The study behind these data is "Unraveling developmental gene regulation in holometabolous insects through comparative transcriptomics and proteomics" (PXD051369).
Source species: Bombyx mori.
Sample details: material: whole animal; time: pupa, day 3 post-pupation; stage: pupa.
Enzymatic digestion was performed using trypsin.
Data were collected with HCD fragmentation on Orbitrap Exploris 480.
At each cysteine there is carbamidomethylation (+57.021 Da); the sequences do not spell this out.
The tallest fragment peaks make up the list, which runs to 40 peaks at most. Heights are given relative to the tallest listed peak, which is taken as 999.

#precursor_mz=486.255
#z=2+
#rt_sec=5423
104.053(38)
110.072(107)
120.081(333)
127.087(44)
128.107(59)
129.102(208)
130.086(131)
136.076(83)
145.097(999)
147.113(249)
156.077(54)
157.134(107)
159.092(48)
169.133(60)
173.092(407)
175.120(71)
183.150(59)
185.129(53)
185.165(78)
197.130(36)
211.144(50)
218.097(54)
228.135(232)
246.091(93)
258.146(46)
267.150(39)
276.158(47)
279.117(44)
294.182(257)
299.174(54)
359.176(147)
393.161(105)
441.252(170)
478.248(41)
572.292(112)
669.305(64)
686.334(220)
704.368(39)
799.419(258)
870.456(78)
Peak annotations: {"147.113": "y1", "294.182": "y2", "441.252": "y3", "572.292": "y4", "686.334": "y5", "799.419": "y6", "870.456": "y7", "173.092": "b2", "129.102": "y1-H2O", "130.086": "y1-NH3", "669.305": "y5-NH3", "145.097": "a2", "157.134": "int. AL-CO", "185.129": "int. AL", "218.097": "int. NM-CO", "228.135": "int. LN", "246.091": "int. NM", "279.117": "int. MF", "299.174": "int. ALN", "359.176": "int. LNM", "393.161": "int. NMF", "104.053": "M immonium", "120.081": "F immonium"}
Proposed sequence: TALNMFFK (confidence 0.99)
Calculated mass: 970.4946 Da | Backbone bonds with an ion: 7 of 7